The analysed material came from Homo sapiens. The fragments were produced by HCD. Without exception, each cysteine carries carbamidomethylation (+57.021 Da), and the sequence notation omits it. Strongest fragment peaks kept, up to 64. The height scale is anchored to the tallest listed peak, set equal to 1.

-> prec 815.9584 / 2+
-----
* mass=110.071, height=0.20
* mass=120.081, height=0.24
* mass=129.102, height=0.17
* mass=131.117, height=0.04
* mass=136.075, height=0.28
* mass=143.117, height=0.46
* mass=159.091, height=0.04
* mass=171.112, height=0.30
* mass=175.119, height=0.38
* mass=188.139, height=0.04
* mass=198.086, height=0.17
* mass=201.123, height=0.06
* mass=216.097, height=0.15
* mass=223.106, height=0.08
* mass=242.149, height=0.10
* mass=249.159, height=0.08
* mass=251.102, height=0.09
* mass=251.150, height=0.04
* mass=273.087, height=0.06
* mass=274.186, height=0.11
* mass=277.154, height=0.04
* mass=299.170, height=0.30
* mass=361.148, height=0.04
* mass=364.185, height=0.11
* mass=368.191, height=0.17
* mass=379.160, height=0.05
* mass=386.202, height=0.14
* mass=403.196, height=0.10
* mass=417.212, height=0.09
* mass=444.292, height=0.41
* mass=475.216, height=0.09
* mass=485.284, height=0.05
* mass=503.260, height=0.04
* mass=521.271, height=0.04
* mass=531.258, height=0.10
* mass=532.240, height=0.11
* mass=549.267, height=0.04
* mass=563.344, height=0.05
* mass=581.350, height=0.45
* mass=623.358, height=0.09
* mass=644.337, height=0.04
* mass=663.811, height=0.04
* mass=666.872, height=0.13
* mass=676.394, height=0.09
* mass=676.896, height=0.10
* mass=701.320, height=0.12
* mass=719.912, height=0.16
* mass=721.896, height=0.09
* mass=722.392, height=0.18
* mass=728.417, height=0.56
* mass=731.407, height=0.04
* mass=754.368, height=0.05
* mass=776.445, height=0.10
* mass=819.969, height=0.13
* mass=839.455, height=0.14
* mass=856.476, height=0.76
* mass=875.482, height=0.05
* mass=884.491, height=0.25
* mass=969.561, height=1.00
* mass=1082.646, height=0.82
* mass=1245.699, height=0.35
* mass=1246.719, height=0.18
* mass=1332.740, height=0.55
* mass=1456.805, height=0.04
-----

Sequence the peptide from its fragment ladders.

Neutral precursor mass: 1629.902 Da, from m/z 815.9584 at charge 2+.

y ladder, starting at 19.018 for water plus a proton, read from the C-terminus:
y1 175.119: +156.101 = R
y2 274.186: +99.067 = V
y4 444.292: +170.106 = maybe A + V, or G + L/I; order not shown
y5 581.350: +137.058 = H
y6 728.417: +147.067 = F
y7 856.476: +128.059 = Q
y8 969.561: +113.085 = L/I
y9 1082.646: +113.085 = L/I
y10 1245.699: +163.053 = Y
y11 1332.740: +87.041 = S
Gap between the last y ion and the whole peptide (MH+): 298.17 = an open gap

b-ion ladder, read starting at the N-terminus, from a single proton (1.007):
b2 171.112: +170.105 = maybe A + V, or G + L/I; order not shown
b3 299.170: +128.058 = Q
b4 386.202: +87.032 = S
b5 549.267: +163.065 = Y

Partial sequence: <gap 170.105>QSYLLQFH<gap 170.106>VR. Each L may be isoleucine.

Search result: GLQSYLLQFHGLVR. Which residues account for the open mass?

GL weighs 170.106, for the gap of 170.105.
GL weighs 170.106, for the gap of 170.106.
The whole peptide comes to 1629.899 Da, against 1629.902 measured.

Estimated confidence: 99%
Interpreted peaks: y8 at 969.561, y9 at 1082.646, y7 at 856.476, y6 at 728.417, y11 at 1332.740, a2 at 143.117, y5 at 581.350, y4 at 444.292, y1 at 175.119, y10 at 1245.699, b2 at 171.112, b3 at 299.170, imm. Y at 136.075, imm. F at 120.081, imm. H at 110.071, y12-17^2 at 722.392, b4-18 at 368.191, int. QS-18 at 198.086, int. QS at 216.097, y7-17 at 839.455, b4 at 386.202, y11^2 at 666.872, b5-17 at 532.240, int. SYL at 364.185, y2 at 274.186, int. LQ at 242.149, b5-18 at 531.258, y12-18^2 at 721.896, int. SY at 251.102, y10^2 at 623.358, int. SY-28 at 223.106, int. YL-28 at 249.159, int. QSY at 379.160, y8^2 at 485.284, b6-18 at 644.337, b5 at 549.267, int. QSY-18 at 361.148, int. YL at 277.154, a5 at 521.271